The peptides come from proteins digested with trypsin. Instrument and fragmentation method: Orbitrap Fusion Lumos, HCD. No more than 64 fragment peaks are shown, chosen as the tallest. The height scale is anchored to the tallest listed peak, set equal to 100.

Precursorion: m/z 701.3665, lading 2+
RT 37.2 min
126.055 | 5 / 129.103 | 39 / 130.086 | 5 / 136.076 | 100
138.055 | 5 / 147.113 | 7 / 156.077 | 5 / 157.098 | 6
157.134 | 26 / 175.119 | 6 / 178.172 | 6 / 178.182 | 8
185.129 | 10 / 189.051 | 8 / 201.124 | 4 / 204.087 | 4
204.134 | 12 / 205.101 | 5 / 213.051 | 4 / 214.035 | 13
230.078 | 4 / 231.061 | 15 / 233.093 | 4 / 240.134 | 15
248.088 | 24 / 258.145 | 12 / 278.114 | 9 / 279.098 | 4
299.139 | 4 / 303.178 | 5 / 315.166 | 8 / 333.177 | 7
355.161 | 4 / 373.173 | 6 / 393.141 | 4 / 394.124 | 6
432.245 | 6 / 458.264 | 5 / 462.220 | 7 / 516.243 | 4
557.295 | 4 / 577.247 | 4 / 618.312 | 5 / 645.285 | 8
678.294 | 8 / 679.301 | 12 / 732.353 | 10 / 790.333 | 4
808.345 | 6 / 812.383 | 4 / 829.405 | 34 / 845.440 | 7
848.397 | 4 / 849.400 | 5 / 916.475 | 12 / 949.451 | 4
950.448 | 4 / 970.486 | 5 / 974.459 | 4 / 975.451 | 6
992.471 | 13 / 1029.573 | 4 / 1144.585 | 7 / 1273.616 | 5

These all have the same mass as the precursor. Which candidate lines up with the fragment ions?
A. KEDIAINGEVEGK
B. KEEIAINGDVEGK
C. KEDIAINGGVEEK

Result: A, KEDIAINGEVEGK. Matched b and y ions by option: 13 for A, 8 for B and 11 for C.

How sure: firm
Annotation:
| m/z | ion |
|---|---|
| 129.103 | y1-18 |
| 240.134 | b2-18 |
| 916.475 | y9 |
| 204.134 | y2 |
| 258.145 | b2 |
| 732.353 | y7 |
| 315.166 | y3-18 |
| 1144.585 | y11 |
| 147.113 | y1 |
| 333.177 | y3 |
| 845.440 | y8 |
| 373.173 | b3 |
| 432.245 | y4 |
| 618.312 | y6 |
| 130.086 | y1-17 |
| 970.486 | b9 |
| 355.161 | b3-18 |
| 557.295 | b5 |